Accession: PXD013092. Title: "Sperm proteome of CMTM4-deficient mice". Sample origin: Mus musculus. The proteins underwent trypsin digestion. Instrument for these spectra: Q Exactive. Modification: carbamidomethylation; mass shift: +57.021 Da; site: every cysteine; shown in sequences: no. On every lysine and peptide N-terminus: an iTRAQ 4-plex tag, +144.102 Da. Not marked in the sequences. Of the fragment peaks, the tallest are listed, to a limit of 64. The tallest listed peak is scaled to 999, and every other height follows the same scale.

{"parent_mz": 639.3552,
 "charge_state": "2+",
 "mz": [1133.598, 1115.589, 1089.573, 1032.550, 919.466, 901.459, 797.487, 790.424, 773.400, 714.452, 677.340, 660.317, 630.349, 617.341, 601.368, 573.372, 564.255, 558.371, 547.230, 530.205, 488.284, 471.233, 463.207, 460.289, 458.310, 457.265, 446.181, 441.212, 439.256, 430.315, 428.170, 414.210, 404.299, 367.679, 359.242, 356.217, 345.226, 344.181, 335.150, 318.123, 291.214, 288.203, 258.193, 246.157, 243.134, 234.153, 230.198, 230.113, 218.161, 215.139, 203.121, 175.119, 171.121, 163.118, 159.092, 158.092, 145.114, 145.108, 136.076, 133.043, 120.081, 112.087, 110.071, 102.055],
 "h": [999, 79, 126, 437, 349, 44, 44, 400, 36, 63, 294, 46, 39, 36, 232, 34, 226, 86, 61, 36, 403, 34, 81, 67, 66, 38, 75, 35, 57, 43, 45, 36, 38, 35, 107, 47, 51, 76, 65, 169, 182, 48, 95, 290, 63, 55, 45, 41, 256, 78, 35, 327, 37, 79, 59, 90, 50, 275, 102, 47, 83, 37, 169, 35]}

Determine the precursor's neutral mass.
Evaluating 2 × (m/z − 1.00728) gives 1276.696 Da.

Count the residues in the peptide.
Number of residues: 9.

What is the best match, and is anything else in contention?
TLELLTQCR
Confidence in the match: confident
Runners-up: none

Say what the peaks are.
imm(E) (102.055); imm(R-NH3) (112.087); imm(C(cam)) (133.043); whole tag (145.108); y1-NH3+ (158.092); y1+ (175.119); internal LT (215.139); a1+ (218.161); internal TQ (230.113); internal LE (243.134); b1+ (246.157); y2-NH3+ (318.123); y2+ (335.150); internal LEL (356.217); b2+ (359.242); y3-NH3+ (446.181); internal ELLT (457.265); a3+ (460.289); y3+ (463.207); b3+ (488.284); y4-NH3+ (547.230); y4+ (564.255); a4+ (573.372); b4+ (601.368); p-H2O++ (630.349); y5-NH3+ (660.317); y5+ (677.340); b5+ (714.452); y6-NH3+ (773.400); y6+ (790.424); b6-H2O+ (797.487); y7-H2O+ (901.459); y7+ (919.466); y8+ (1032.550)

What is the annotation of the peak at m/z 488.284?
The peak at m/z 488.284 is assigned to b3+, which represents the first 3 residues (TLE), charge 1+.

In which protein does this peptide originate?
Mitochondrial inner membrane m-AAA protease component AFG3L1 (Afg3l1, Q920A7), residues 704 to 712.

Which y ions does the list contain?
y1, y2, y3, y4, y5, y6, y7 and y8.